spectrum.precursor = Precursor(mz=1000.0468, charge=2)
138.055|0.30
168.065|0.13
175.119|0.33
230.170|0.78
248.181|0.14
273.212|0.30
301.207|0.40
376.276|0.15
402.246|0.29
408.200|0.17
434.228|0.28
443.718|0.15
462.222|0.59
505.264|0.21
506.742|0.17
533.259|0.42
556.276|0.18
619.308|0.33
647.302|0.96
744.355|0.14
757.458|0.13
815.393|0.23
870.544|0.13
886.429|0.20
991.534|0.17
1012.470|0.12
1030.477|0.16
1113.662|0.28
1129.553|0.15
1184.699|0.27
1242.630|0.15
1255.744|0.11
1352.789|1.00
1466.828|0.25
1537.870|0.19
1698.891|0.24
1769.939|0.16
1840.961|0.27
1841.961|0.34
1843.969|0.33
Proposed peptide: unknown

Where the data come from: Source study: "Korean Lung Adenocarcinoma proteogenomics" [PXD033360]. Organism: Homo sapiens. Recorded for this sample: material: lung tissue; clinical group: never-smoker lung adenocarcinoma without EGFR or ALK alteration; extract: tryptic peptides, high-pH reversed-phase fraction, global proteome; fraction: 17. The proteins were cleaved with trypsin. Fragment spectra were generated by HCD and measured on Q Exactive.